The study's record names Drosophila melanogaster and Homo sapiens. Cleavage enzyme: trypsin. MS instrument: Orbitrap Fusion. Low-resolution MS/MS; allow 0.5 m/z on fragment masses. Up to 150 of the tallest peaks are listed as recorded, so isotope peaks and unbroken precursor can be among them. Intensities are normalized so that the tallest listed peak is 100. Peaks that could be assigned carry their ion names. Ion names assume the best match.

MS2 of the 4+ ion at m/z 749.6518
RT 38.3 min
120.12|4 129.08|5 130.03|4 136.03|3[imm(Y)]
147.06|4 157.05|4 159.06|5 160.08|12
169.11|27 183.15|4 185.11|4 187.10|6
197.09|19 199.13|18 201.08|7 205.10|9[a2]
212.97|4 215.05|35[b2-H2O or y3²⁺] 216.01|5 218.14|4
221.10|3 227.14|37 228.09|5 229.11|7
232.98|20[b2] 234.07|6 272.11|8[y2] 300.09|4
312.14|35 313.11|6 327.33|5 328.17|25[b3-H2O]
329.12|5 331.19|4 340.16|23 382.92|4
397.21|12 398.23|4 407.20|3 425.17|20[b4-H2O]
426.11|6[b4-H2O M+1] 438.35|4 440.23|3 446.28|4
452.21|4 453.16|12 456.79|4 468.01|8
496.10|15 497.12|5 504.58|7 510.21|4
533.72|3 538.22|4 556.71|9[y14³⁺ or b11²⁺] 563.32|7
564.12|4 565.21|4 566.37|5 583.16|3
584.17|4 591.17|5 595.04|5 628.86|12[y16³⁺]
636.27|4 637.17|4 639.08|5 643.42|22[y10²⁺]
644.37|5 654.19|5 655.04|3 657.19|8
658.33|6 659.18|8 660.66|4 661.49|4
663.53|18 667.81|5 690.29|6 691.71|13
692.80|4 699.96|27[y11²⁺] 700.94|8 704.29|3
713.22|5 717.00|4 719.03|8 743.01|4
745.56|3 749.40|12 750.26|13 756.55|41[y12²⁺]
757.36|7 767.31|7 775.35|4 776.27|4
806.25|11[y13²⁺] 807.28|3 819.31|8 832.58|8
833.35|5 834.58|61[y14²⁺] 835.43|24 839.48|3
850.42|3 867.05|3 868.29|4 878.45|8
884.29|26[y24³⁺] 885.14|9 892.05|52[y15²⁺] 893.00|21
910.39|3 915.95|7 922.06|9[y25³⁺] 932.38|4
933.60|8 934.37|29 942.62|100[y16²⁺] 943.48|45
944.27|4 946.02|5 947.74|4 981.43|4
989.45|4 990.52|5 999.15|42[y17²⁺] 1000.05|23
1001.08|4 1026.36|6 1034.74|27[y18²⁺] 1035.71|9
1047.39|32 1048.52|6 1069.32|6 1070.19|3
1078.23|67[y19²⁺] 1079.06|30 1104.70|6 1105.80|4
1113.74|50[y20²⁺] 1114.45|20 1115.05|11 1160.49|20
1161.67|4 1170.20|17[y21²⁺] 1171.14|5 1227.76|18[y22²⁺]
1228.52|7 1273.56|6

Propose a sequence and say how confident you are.
MTLPVDIASALTDGVILC(cam)HLANYVRPR (0.99)

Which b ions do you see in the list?
b2.